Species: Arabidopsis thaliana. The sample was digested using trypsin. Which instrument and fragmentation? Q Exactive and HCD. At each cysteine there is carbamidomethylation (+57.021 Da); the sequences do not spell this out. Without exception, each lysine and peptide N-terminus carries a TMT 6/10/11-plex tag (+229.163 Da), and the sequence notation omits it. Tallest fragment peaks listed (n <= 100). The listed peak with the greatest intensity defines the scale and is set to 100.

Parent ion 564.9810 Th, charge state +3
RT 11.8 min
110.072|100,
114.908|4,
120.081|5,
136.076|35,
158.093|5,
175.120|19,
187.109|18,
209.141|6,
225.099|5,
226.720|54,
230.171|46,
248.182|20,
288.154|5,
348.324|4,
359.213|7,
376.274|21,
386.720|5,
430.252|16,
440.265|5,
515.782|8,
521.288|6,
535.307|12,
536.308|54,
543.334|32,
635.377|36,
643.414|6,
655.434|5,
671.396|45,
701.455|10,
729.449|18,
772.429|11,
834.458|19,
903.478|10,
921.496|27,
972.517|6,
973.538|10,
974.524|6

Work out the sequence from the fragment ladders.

The neutral mass is 1691.921 Da for the 3+ precursor at m/z 564.9810.

Here is the y series, read from the C-terminus and starting from water plus a proton (19.018):
y1 376.274: +357.256 = K(+229.16)
y2 536.308: +160.034 = C(+57.02)
y3 635.377: +99.069 = V
y4 772.429: +137.052 = H
Last y ion to MH+: 920.50 = residues left unassigned

b-ion series, N-terminus onward, starting at 1.007 (a proton):
b1 359.213: +358.206 = E with the terminal +229.16
b2 430.252: +71.039 = A
b3 543.334: +113.082 = L/I
b4 671.396: +128.062 = Q
b5 834.458: +163.062 = Y
b6 921.496: +87.038 = S

For the matched peptide, EALQYSHVCK, the calculated mass is 1691.907 Da. The masses do not tell L from I, so that choice is not read from the ladders.

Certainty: 99%
Fragment assignments:
110.072: imm. H
136.076: imm. Y
225.099: internal SH
230.171: whole tag
359.213: b1
376.274: y1
386.720: y4^2
430.252: b2
536.308: y2
543.334: b3
635.377: y3
671.396: b4
772.429: y4
834.458: b5
903.478: b6-H2O
921.496: b6